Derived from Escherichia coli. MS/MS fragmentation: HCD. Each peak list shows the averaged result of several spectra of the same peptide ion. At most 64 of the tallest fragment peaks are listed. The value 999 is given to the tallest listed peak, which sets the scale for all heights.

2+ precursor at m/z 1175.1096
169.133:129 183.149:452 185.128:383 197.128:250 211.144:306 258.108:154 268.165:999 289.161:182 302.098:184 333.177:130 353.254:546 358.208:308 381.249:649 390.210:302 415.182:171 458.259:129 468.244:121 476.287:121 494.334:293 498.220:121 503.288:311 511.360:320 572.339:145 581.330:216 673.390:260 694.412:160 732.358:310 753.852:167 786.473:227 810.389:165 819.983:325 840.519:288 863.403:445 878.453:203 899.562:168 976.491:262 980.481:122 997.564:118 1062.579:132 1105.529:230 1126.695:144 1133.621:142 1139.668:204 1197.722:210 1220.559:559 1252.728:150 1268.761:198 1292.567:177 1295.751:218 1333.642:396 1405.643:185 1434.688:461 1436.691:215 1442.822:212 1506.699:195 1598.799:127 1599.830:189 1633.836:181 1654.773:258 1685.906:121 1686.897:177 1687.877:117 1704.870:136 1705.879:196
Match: VAAK(ac)LAVGYTLDELMNDITGGR
Estimated probability: 99%
Modified residues: acetylation on K4; Formula: C102H169N27O34S; Matched intensity: 23%; Order taken from the database: V1-V7, G8-Y9, N16-I18, G20-R22
Peak identities:
* 289.161 = y3
* 390.210 = y4
* 732.358 = y7
* 863.403 = y8
* 976.491 = y9
* 1105.529 = y10
* 1220.559 = y11
* 1333.642 = y12
* 1434.688 = y13
* 1654.773 = y15
* 1599.830 = b15-H2O